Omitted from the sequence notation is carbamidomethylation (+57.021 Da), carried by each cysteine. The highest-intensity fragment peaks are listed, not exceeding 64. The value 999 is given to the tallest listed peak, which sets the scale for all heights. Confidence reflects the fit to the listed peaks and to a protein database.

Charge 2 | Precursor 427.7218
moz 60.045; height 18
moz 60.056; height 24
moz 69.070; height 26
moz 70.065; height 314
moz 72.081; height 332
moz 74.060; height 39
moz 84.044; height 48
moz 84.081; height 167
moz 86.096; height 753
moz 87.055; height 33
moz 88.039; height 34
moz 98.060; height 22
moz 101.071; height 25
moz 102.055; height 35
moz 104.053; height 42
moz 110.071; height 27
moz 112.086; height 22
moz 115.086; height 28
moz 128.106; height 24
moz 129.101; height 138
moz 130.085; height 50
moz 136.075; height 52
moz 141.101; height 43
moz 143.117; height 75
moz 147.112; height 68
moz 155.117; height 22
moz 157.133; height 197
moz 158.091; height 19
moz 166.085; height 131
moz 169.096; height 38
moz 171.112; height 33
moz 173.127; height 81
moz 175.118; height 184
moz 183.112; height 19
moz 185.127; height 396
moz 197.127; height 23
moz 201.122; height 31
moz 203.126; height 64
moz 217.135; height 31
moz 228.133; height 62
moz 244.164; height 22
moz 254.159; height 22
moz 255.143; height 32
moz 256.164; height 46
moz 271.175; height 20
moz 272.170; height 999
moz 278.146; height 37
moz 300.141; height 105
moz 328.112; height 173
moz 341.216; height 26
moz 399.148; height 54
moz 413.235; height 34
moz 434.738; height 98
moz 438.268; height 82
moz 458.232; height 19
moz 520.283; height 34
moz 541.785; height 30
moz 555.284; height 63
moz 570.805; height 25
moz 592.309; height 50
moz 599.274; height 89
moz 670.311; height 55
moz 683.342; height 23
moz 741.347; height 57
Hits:
  IAAPDDPR, probability 0.99
PTMs: none | Calculated mass: 853.4294 Da | Precursor error: -0.4 ppm | Organism: Sparus aurata | Observed mass: 853.429 Da | Order not shown by the fragments: P4-D6
Annotated peaks: 175.118 is y1, 272.170 is y2, 599.274 is y5, 300.141 is y5^2, 670.311 is y6, 741.347 is y7, 185.127 is b2, 256.164 is b3, 158.091 is y1-NH3, 254.159 is y2-H2O, 255.143 is y2-NH3, 157.133 is a2, 141.101 is AP-CO internal, 169.096 is AP internal, 328.112 is PDD internal, 399.148 is APDD internal, 70.065 is P immonium, 86.096 is L/I immonium, 88.039 is D immonium, 112.086 is R-NH3 immonium

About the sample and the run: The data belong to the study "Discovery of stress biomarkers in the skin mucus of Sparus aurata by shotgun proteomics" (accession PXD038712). Derived from Sparus aurata. Sample conditions: material: skin mucus; treatment: hypoxia. For digestion, trypsin was used. The peptides were measured on Q Exactive.